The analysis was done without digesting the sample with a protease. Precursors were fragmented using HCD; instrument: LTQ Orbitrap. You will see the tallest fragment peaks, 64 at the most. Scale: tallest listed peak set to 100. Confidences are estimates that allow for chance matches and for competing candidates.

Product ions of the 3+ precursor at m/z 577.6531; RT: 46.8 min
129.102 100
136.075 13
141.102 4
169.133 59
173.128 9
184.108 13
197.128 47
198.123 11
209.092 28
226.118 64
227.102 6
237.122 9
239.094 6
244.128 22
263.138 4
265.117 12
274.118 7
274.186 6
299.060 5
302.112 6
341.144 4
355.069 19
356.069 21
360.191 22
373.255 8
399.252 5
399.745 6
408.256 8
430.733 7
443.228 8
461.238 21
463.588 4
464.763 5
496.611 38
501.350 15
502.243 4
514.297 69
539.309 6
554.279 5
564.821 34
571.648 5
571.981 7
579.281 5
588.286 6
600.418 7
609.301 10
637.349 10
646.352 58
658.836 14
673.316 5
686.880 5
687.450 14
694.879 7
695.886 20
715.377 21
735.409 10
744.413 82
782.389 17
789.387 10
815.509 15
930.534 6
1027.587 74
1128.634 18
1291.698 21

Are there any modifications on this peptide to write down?
None to report.

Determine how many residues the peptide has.
It has 15 residues.

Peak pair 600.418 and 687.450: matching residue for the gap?
Peak-to-peak difference 87.032; matches serine (S), residue mass 87.032.

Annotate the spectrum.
{"y2 +RV": 274.19, "y3 +V": 373.26, "y4 +K": 501.35, "y5 +V": 600.42, "y6 +S": 687.45, "y7 +Q": 815.51, "y7++": 408.26, "y8 +D": 930.53, "y9 +P": 1027.59, "y9++": 514.30, "y10 +T": 1128.63, "y10++": 564.82, "y11 +Y": 1291.70, "y11++": 646.35, "y12++ +V": 695.89, "y13++ +P": 744.41, "y13+++": 496.61, "y14+++ +K": 539.31, "b2 +DK": 244.13, "y7-H2O++": 399.25, "y7-NH3++": 399.75, "y11-H2O++": 637.35, "y12-H2O++": 686.88, "y13-H2O++": 735.41, "b2-H2O": 226.12, "b2-NH3": 227.10, "p-H2O+++": 571.65, "p-NH3+++": 571.98, "int. PV-CO": 169.13, "int. PV": 197.13, "int. YT-CO": 237.12, "int. VY": 263.14, "int. YT": 265.12, "int. PDQ": 341.14, "int. PVY": 360.19, "int. PVYT": 461.24, "int. PVYTPD": 673.32, "imm. Y": 136.08}

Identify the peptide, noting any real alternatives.
DKPVYTPDQSVKVRV
Certainty: secure
Competing matches: none close